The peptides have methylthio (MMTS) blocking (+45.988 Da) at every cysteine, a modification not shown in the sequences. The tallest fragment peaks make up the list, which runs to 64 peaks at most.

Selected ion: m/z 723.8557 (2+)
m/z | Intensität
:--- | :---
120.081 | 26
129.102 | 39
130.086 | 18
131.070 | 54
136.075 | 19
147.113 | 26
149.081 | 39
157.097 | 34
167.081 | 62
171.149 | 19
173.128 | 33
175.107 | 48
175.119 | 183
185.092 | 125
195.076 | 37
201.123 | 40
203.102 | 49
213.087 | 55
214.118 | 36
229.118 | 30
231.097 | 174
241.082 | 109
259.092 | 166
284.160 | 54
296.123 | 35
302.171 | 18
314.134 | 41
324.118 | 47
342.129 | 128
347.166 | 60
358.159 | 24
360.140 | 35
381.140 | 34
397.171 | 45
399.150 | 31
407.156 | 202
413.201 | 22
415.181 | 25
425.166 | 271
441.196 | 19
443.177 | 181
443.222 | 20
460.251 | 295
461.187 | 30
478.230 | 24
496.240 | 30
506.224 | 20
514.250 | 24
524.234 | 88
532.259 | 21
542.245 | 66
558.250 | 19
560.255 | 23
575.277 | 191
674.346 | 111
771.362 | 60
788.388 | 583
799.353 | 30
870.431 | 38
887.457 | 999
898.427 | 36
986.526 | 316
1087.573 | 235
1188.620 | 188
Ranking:
1. EETTVVNVDLGDR (high)
Monoisotopic mass: 1445.6998 Da; Mass error: -2.0 ppm; Bonds covered: 10 of 12; Protein: 3-dehydroquinate synthase (AXG93_4324s1570, A0A176W020); Organism: Marchantia polymorpha; Observed mass: 1445.697 Da
Annotation:
  173.128 internal TV-CO
  175.107 internal TT-CO
  175.119 y(1)
  185.092 internal TT-H2O
  201.123 internal TV
  203.102 internal TT
  214.118 internal VN
  229.118 internal DL
  231.097 a(2)
  241.082 b(2)-H2O
  259.092 b(2)
  284.160 internal TTV-H2O
  302.171 internal TTV
  342.129 b(3)-H2O
  347.166 y(3)
  360.140 b(3)
  443.177 b(4)-H2O
  443.222 y(4)-NH3
  460.251 y(4)
  461.187 b(4)
  532.259 a(5)
  542.245 b(5)-H2O
  558.250 y(5)-NH3
  560.255 b(5)
  575.277 y(5)
  674.346 y(6)
  771.362 y(7)-NH3
  788.388 y(7)
  870.431 y(8)-NH3
  887.457 y(8)
  986.526 y(9)
  1087.573 y(10)
  1188.620 y(11)

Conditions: Organism: Marchantia polymorpha. Digestion of the proteins employed trypsin. Which instrument and fragmentation? Orbitrap Exploris 480 and HCD.